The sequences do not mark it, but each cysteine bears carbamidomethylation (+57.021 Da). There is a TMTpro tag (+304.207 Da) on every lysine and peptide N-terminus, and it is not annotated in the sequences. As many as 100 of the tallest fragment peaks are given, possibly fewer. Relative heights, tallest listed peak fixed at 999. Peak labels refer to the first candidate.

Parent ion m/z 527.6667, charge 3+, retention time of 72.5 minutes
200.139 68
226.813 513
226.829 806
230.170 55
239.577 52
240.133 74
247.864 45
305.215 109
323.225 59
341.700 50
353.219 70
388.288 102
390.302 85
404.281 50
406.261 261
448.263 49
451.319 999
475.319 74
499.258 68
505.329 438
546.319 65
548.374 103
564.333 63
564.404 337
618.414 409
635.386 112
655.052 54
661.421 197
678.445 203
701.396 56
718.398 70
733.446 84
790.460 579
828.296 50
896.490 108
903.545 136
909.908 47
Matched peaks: y1 +K 451.32; y2 +L 564.40; y3 +N 678.45; b1 +T 406.26; b2 +V 505.33; b3 +L 618.41; b4 +N[Deamidated] 733.45; b5 +G 790.46; b6 +L 903.55; y3-NH3 661.42; tag ion 305.22
Interpretation: TVLN[Deamidated]GLNLK - confident, 99%
Elemental formula: C59[13C]14H127N13[15N]4O20
Precursor mass error: -0.7 ppm
Explained intensity: 56%
Bonds covered: 8 of 8
From protein: ABC-type organic solvent resistance transport system ATP-binding protein (Bd3806, Q6MGW3)
Residues: 15-23
Measured neutral mass: 1579.978 Da

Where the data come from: The proteins underwent trypsin digestion. The peptides were measured on Orbitrap Fusion Lumos.